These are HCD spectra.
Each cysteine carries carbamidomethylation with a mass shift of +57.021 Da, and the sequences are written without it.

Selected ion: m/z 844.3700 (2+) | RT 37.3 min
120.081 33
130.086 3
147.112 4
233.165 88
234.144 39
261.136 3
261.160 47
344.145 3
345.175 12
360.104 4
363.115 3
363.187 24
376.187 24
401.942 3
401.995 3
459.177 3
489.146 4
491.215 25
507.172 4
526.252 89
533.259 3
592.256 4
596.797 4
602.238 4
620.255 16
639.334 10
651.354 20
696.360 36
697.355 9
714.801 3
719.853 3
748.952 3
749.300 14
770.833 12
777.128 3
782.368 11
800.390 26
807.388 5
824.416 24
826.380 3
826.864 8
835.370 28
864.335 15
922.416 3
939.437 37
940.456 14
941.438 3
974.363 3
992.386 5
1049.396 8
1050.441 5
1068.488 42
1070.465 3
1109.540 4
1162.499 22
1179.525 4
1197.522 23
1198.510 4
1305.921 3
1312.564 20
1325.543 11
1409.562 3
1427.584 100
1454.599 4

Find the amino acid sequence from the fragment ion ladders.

The precursor at m/z 844.3700 with charge 2+ has a neutral mass of 1686.725 Da.

Reading the y ions from the C-terminus, with water plus a proton (19.018) as the start:
y1 147.112: +128.094 = K
y2 234.144: +87.032 = S
y3 363.187: +129.043 = a mass that would fit E
y4 526.252: +163.065 = Y
y5 639.334: +113.082 = L/I
y6 696.360: +57.026 = G
y7 824.416: +128.056 = Q
y8 939.437: +115.021 = D
y9 1068.488: +129.051 = E
y10 1197.522: +129.034 = E
y11 1312.564: +115.042 = D
y12 1427.584: +115.020 = D
From the final y ion to the full peptide (MH+): 260.15 = tentatively F + L/I, order unknown

b ladder, starting at 1.007 for a proton, read from the N-terminus:
b2 261.160: +260.153 = tentatively F + L/I, order unknown
b3 376.187: +115.027 = D
b4 491.215: +115.028 = D
b5 620.255: +129.040 = E
b6 749.300: +129.045 = E
b7 864.335: +115.035 = D
b8 992.386: +128.051 = Q
b9 1049.396: +57.010 = G
b10 1162.499: +113.103 = L/I
b11 1325.543: +163.044 = Y
b12 1454.599: +129.056 = a mass that would fit E
Last b ion to MH+ minus water: 215.12 = tentatively K + S, order unknown

Together the steps give [260.153 Da]DDEEDQGLY[129.056 Da]SK, with each open stretch written as its mass. L = Leu or Ile.

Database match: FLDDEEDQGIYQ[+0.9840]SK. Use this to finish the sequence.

260.153: FL, 260.152 by calculation
129.056: Q[+0.9840], 129.043 by calculation
The whole peptide comes to 1686.726 Da, against 1686.725 measured.

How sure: 99%
Assignments: 1427.584 = y12, 526.252 = y4, 233.165 = a2, 261.160 = b2, 1068.488 = y9, 234.144 = y2, 939.437 = y8, 696.360 = y6, 120.081 = Imm-F, 835.370 = precursor-H2O^2, 491.215 = b4, 376.187 = b3, 824.416 = y7, 363.187 = y3, 1197.522 = y10, 1162.499 = b10, 1312.564 = y11, 620.255 = b5, 864.335 = b7, 749.300 = b6, 345.175 = y3-H2O, 770.833 = y13^2, 1325.543 = b11, 639.334 = y5, 1049.396 = b9, 992.386 = b8, 807.388 = y7-NH3, 360.104 = internal DDE, 1454.599 = b12, 489.146 = internal DDEE, 602.238 = b5-H2O, 1179.525 = y10-H2O, 147.112 = y1, 1409.562 = y12-H2O, 344.145 = internal LDD, 130.086 = y1-NH3, 922.416 = y8-NH3, 974.363 = b8-H2O